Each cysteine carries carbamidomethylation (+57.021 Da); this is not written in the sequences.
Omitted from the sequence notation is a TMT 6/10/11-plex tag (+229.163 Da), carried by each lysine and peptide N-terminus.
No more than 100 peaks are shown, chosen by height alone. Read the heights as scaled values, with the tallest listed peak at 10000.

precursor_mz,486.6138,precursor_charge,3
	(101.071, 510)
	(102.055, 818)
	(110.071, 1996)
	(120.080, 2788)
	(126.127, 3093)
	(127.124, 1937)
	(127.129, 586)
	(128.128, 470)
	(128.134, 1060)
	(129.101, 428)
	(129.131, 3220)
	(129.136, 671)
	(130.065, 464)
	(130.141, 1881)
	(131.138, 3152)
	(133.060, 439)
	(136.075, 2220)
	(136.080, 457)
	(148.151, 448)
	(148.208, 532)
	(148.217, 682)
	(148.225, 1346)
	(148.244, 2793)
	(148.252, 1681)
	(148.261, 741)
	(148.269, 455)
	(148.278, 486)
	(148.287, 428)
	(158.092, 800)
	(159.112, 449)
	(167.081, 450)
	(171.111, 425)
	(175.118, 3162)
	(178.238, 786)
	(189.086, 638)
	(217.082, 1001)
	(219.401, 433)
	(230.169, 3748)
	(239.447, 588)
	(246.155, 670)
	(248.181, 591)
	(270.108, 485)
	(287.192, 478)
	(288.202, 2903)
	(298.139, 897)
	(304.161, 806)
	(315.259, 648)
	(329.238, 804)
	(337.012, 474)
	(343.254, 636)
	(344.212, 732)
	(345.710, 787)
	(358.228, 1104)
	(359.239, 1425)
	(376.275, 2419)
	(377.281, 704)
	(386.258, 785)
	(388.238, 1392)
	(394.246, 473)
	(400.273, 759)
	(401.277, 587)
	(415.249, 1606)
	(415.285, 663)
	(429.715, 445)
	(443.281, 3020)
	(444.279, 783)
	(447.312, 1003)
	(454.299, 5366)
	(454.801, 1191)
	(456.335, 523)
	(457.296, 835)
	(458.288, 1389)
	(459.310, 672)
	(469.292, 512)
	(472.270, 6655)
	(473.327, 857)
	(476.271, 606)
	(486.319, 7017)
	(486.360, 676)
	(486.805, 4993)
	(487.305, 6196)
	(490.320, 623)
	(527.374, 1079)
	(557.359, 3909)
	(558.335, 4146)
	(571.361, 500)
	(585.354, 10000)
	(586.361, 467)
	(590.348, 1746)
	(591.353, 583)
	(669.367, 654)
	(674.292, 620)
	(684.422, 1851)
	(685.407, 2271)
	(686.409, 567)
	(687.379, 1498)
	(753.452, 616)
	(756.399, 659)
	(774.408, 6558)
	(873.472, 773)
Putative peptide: GAGGLVSEAQLAR [near certain]
Modifications: only the fixed ones
Elemental formula: C59[13C]4H109N18[15N]O20
Calculated monoisotopic mass: 1456.8201 Da
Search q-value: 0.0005
Protein's organism: Felis catus
Precursor neutral mass: 1456.820 Da
Explained peaks: y1 (175.118), y2 (246.155), y3 (359.239), y5 (558.335), y6 (687.379), y7 (774.408), y8 (873.472), b1 (287.192), b2 (358.228), b3 (415.249), b4 (472.270), b5 (585.354), b6 (684.422), y1-NH3 (158.092), y6-H2O (669.367), y7-H2O (756.399), a4 (444.279), a5 (557.359), immonium Q (101.071), immonium E (102.055), whole tag (230.169), reporter ion (126.127), reporter ion (127.124), reporter ion (127.129), reporter ion (128.128), reporter ion (128.134), reporter ion (129.131), reporter ion (129.136), reporter ion (130.141), reporter ion (131.138), b5 isotope (586.361)

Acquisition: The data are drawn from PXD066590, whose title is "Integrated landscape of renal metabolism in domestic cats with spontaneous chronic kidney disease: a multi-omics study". The sample was prepared from Felis catus. Sample conditions: material: kidney cortex. Enzymatic digestion was performed using trypsin. Measurements were performed with Orbitrap Fusion Lumos as the instrument.